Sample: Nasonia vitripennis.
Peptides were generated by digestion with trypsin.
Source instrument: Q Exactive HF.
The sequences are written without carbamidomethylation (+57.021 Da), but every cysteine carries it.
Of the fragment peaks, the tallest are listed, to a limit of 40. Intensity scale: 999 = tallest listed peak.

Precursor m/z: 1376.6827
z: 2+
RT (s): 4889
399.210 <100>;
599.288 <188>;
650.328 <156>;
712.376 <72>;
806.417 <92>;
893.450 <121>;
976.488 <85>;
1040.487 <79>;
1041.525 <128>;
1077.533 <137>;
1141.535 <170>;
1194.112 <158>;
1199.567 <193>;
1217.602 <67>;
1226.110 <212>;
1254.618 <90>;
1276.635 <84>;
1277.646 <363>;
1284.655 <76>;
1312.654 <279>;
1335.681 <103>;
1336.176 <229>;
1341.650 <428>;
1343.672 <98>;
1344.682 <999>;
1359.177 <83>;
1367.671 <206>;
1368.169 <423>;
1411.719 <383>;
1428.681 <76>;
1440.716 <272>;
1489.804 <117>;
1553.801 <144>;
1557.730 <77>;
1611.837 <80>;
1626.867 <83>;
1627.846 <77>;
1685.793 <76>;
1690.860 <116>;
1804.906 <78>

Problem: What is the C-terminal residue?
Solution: Arginine (R).

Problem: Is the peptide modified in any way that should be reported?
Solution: Yes, modified as follows: oxidation on M17.

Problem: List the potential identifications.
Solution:
- LSTPTYGDLNHLVSLTM(+15.99)SGVTTCLR	confident, 99%

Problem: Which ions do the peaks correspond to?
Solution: y5 = 650.328, y7 = 806.417, y8 = 893.450, y9 = 1040.487, y10 = 1141.535, y11 = 1254.618, y12 = 1341.650, y13 = 1440.716, y14 = 1553.801, y15 = 1690.860, y16 = 1804.906, y22++ = 1226.110, y23++ = 1276.635, b11 = 1199.567, b12 = 1312.654, b13 = 1411.719, b15 = 1611.837, y9-CH4SO = 976.488, y10-CH4SO = 1077.533, y12-CH4SO = 1277.646, y14-CH4SO = 1489.804, y15-CH4SO = 1626.867, y22-CH4SO++ = 1194.112, a12 = 1284.655, prec-CH4SO++ = 1344.682, prec-H2O++ = 1367.671, prec-NH3++ = 1368.169

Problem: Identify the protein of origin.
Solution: Tubulin beta chain (A0A7M7QCZ5), residues 217 to 241.

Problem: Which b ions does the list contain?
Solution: b11, b12, b13 and b15.

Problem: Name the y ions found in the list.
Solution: y5, y7, y8, y9, y10, y11, y12, y13, y14, y15, y16, y22 and y23.